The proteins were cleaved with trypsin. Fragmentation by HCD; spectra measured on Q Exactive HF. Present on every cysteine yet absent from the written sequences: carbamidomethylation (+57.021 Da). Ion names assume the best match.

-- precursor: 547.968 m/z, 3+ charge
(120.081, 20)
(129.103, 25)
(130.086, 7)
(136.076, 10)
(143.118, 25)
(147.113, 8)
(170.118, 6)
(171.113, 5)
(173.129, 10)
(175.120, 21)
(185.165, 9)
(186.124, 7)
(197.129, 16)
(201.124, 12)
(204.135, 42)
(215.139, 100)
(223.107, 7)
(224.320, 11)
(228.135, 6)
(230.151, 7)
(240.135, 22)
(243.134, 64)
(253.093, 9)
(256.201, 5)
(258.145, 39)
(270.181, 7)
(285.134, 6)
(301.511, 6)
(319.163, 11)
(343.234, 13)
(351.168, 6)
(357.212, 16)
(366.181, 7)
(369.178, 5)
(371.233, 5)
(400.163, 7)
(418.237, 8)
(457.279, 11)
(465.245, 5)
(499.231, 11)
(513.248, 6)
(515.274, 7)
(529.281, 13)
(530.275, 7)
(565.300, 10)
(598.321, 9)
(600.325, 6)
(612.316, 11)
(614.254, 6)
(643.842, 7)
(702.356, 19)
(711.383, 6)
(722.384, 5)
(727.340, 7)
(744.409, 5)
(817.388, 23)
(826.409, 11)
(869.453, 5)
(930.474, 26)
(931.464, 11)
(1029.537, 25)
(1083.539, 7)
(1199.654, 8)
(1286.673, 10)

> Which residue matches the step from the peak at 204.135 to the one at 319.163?
Peak-to-peak difference 115.028; matches aspartate (D), residue mass 115.027.

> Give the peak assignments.
215.139 = a2, 243.134 = b2, 204.135 = y2, 258.145 = int. ISG, 930.474 = y8, 129.103 = y1-H2O, 143.118 = int. GI-CO, 1029.537 = y9, 817.388 = y7, 240.135 = int. ISG-H2O, 120.081 = Imm-F, 702.356 = y6, 357.212 = int. SGIV, 201.124 = int. IS, 319.163 = y3, 499.231 = int. DHFV, 565.300 = y5, 1286.673 = y12, 173.129 = int. IS-CO, 253.093 = int. DH, 147.113 = y1, 418.237 = y4, 1199.654 = y11, 643.842 = y12++, 515.274 = y9++, 400.163 = int. DHF, 130.086 = y1-NH3, 270.181 = int. GIV, 186.124 = y2-H2O, 513.248 = int. IDHF, 600.325 = y11++, 285.134 = int. HF, 465.245 = int. VIDH, 371.233 = int. ISGI, 171.113 = int. GI

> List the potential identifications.
IEISGIVIDHFVDGK
How sure: firm, 99%
Not ruled out: none

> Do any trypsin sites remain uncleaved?
Missed sites: 0.

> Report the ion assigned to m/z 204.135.
m/z 204.135 is y2: the last 2 residues (GK), charge 1+.

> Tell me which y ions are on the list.
y1, y2, y3, y4, y5, y6, y7, y8, y9, y11 and y12.

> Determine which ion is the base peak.
Ion: a2. m/z: 215.139. Corresponds to the first 2 residues (IE), charge 1+, minus CO.